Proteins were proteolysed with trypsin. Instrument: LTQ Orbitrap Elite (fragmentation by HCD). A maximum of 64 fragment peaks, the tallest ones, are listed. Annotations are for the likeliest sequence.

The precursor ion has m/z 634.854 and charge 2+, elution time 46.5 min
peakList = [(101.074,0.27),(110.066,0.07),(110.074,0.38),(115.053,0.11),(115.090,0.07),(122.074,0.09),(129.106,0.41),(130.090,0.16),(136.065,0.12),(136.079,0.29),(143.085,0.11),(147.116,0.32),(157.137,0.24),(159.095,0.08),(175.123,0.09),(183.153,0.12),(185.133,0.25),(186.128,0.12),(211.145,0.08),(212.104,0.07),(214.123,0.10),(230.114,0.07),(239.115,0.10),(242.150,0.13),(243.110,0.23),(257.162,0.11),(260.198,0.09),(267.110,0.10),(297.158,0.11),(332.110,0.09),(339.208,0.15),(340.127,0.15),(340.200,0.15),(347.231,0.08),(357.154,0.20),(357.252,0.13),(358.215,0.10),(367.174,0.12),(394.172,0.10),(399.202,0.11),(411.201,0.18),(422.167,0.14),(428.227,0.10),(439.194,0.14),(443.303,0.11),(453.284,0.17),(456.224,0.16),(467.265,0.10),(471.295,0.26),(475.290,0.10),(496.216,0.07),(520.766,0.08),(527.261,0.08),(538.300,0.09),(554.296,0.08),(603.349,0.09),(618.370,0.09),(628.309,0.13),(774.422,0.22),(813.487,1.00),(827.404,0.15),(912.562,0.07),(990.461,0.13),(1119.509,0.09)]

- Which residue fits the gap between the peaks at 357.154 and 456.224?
  The peaks are 99.070 apart, matching valine (V) with residue mass 99.068.

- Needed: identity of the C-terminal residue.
  Lysine, i.e. K.

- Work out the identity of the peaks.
  813.487 y7, 243.110 b3, 357.154 b4, 456.224 b5, 340.127 b4-NH3, 439.194 b5-NH3, 399.202 int GQNV, 475.290 y4, 428.227 a5, 467.265 int PLQQ, 260.198 y2, 603.349 y5, 554.296 int PLQQS, 347.231 y3, 912.562 y8

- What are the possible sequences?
  GGQNVPLQQSLK (almost certain, 99%)

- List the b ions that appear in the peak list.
  b3, b4 and b5.

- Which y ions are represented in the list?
  y2, y3, y4, y5, y7 and y8.

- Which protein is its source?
  Amino-acid permease GAP6 (GAP6, A0A1D8PNP3), residues 55 to 66.

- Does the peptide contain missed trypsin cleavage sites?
  No missed cleavages.